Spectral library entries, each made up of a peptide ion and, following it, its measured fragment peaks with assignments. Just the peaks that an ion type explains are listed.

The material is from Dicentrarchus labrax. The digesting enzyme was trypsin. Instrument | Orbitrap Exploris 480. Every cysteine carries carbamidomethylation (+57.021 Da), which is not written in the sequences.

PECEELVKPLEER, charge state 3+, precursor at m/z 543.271
(133.043 4) imm(C(cam))
(175.120 13) y1
(183.149 9) internal-PL-CO
(199.108 18) a2
(211.144 5) internal-PL
(227.102 12) b2
(228.170 4) internal-VK
(259.093 3) internal-EE
(272.070 3) internal-EC-H2O
(290.080 7) internal-EC
(304.161 16) y2
(322.174 22) y5 2+
(386.221 7) y6 2+
(387.133 8) b3
(419.122 12) internal-ECE
(433.205 6) y3
(516.175 9) b4
(532.206 7) internal-CEEL
(546.289 8) y4
(556.824 3) y9 2+
(621.340 3) y10 2+
(626.317 4) y5-NH3
(643.341 100) y5
(701.355 15) y11 2+
(730.306 8) a6
(756.872 5) y12-H2O 2+
(758.300 21) b6
(765.877 14) y12 2+
(766.380 15) y12 2+ 13C
(771.436 25) y6
(870.506 11) y7
(1112.634 3) y9
Posterior probability: 0.99